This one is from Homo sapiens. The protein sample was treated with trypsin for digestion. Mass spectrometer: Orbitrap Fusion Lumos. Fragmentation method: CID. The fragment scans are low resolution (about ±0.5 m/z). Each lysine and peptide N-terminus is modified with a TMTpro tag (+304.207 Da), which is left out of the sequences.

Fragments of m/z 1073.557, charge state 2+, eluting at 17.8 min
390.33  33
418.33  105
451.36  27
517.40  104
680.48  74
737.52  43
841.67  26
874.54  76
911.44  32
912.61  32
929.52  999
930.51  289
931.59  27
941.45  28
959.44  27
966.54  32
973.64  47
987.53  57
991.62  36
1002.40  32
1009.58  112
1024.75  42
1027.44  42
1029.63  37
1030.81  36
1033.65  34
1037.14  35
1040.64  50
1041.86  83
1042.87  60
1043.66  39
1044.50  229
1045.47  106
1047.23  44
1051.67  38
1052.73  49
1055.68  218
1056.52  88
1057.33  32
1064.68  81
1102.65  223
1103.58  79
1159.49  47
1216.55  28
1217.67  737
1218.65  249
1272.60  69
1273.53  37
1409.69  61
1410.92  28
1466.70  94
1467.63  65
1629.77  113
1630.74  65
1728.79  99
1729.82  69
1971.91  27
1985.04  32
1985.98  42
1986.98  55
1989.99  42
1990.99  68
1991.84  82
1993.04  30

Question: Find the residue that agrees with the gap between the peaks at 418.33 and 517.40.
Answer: The distance between the peaks is 99.07, which fits the residue mass of valine (V), 99.07.

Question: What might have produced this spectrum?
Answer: {"IVYGHLDDPASQEIER": "secure"}

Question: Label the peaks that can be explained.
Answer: 929.52 (y8); 1217.67 (b8); 930.51 (y8+i); 1218.65 (b8+i); 1044.50 (y9); 1102.65 (b7); 1629.77 (y14); 1045.47 (y9+i); 418.33 (b1); 517.40 (b2); 1728.79 (y15); 1466.70 (y13); 1064.68 (precursor-18^2); 1103.58 (b7+i); 874.54 (b5); 680.48 (b3); 1272.60 (y11); 1630.74 (y14+i); 1467.63 (y13+i); 1409.69 (y12); 987.53 (b6); 1159.49 (y10); 737.52 (b4); 1027.44 (y9-17); 1273.53 (y11+i); 390.33 (a1); 911.44 (y8-18); 1971.91 (b15)

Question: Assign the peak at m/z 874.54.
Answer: The annotation at m/z 874.54 is b5, which stands for the first 5 residues (IVYGH), charge 1+.

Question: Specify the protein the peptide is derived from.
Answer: Aconitate hydratase, mitochondrial (ACO2, Q99798), residues 69 to 84.

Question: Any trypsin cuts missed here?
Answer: None.

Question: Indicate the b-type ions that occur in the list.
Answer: b1, b2, b3, b4, b5, b6, b7, b8 and b15.